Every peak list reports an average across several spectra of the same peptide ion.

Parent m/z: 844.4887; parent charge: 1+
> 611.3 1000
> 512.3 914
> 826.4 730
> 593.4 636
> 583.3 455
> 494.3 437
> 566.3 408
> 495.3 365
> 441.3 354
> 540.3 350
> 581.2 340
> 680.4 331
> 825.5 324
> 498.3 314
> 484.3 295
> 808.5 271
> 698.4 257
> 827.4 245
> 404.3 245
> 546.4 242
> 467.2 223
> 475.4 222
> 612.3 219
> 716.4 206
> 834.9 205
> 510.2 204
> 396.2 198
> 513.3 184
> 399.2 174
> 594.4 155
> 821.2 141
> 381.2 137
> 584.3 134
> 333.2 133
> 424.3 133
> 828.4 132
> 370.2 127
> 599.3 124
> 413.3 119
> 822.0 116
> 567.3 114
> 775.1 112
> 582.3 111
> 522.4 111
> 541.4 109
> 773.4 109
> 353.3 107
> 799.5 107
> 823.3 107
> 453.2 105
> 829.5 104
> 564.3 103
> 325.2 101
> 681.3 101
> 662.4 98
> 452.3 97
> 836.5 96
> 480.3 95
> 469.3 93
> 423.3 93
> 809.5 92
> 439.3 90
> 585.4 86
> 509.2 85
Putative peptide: AGGIAAAVSK - very high
Chemical formula: C36H65N11O12; Monoisotopic mass: 843.4814 Da; Share of listed intensity explained: 48%; Organism: Rattus norvegicus
Identified fragments: 333.2 y3+; 370.2 b5+; 404.3 y4+; 413.3 a6+; 423.3 b6-H2O+; 441.3 b6+; 475.4 y5+; 484.3 a7+; 494.3 b7-H2O+; 512.3 b7+; 513.3 b7+ iso1; 546.4 y6+; 583.3 a8+; 593.4 b8-H2O+; 594.4 b8-H2O+ iso1; 611.3 b8+; 612.3 b8+ iso1; 680.4 b9-H2O+; 681.3 b9-H2O+ iso1; 698.4 b9+ or y8-H2O+; 716.4 y8+; 773.4 y9+

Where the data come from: Taxon: Rattus norvegicus. The fragmentation method was CID. Fragment tolerance: 0.5 m/z.